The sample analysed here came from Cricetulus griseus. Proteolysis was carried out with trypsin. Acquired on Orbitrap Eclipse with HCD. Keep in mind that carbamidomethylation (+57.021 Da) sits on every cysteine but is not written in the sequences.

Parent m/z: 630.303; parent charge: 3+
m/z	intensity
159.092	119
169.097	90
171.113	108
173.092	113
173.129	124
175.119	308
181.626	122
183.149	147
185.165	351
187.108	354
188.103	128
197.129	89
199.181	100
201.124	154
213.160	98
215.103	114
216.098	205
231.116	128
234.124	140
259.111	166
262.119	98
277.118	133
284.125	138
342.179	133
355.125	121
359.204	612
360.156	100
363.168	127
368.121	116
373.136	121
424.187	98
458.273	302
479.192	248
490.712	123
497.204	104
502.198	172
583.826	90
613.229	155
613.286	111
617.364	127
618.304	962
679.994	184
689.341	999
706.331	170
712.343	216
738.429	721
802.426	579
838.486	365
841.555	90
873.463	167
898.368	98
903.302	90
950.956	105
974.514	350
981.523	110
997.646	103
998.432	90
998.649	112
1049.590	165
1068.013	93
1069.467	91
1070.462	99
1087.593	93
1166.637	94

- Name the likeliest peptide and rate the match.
  #1 NTFFEFETALACVPSR: firm

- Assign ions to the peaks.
  173.092 → int(TA)
175.119 → y1
188.103 → a2
197.129 → int(VP)
216.098 → b2
277.118 → int(FE)
342.179 → y3-NH3
359.204 → y3
363.168 → b3
424.187 → int(FFE)
458.273 → y4
618.304 → y5
689.341 → y6
802.426 → y7
873.463 → y8
898.368 → b7-NH3
974.514 → y9
998.432 → b8-H2O
1069.467 → b9-H2O
1070.462 → b9-H2O iso1